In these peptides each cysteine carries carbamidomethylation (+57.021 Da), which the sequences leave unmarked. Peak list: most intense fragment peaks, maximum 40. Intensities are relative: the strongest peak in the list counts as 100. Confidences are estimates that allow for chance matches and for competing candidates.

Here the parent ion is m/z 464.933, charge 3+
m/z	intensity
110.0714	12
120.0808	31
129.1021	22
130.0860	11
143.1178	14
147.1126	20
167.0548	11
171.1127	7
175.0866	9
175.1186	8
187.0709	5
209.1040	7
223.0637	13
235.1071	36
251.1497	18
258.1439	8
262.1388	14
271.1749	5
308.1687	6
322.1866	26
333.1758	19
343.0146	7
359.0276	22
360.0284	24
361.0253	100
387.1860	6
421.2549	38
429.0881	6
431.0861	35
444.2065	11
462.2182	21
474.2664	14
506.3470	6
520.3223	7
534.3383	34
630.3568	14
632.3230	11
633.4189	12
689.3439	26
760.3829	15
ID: IHAVLVAGGIEADK 0.99
Elemental formula: C62H105N17O19 | Theoretical neutral mass: 1391.7773 Da | Share of listed intensity explained: 48% | Backbone bonds with an ion: 11 of 13 | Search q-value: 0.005 | Measured neutral mass: 1391.777 Da | Order taken from the database: I1-H2, G9-I10
Explained peaks:
147.11	y1
262.14	y2
333.18	y3
462.22	y4
632.32	y6
689.34	y7
760.38	y8
251.15	b2
322.19	b3
421.25	b4
534.34	b5
129.10	y1-H2O
130.09	y1-NH3
444.21	y4-H2O
506.35	a5
143.12	int(AV-CO)
171.11	int(AV)
187.07	int(AD)
209.10	int(HA)
308.17	int(HAV)
110.07	imm(H)

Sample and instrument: enzyme=trypsin. Spectra were acquired by HCD fragmentation; the instrument was Q Exactive.